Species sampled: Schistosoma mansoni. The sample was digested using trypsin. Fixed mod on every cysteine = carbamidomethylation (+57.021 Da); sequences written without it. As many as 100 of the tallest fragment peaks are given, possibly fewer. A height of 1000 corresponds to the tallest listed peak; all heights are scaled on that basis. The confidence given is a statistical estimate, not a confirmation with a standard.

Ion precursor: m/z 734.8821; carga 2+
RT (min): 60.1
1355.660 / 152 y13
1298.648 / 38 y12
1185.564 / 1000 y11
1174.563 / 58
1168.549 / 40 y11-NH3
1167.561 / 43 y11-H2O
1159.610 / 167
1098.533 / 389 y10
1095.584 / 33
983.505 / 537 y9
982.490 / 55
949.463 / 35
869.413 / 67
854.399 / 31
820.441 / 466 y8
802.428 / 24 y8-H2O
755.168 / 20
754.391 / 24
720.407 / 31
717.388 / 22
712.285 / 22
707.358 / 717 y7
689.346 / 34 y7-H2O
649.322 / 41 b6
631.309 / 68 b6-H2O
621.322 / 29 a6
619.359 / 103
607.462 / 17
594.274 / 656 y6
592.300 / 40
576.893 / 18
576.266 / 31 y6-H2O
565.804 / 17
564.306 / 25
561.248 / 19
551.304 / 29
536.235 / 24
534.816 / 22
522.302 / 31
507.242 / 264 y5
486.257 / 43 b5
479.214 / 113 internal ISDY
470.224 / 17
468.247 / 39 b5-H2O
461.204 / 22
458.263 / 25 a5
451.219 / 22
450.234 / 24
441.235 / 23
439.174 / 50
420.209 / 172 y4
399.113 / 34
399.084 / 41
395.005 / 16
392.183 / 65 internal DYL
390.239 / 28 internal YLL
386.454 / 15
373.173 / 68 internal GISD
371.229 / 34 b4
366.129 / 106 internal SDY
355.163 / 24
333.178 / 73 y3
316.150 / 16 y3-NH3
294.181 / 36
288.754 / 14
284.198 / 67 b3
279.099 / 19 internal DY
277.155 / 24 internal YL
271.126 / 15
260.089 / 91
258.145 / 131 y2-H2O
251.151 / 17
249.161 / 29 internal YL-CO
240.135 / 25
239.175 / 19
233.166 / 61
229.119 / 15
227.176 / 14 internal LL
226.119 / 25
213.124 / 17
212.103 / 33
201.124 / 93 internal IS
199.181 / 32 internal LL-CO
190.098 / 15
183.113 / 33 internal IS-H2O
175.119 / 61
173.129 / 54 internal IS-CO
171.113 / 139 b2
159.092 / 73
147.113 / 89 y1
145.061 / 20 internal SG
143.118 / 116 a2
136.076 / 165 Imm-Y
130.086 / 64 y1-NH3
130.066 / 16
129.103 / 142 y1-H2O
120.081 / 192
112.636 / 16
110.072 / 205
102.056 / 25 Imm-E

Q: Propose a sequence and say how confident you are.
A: LGISDYLLSSSGEK - 99%

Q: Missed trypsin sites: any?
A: Count: 0.

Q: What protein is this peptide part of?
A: XPG_I_2 domain-containing protein (A0A3Q0KCM9), residues 310 to 323 (other genes whose proteins hold it: 1).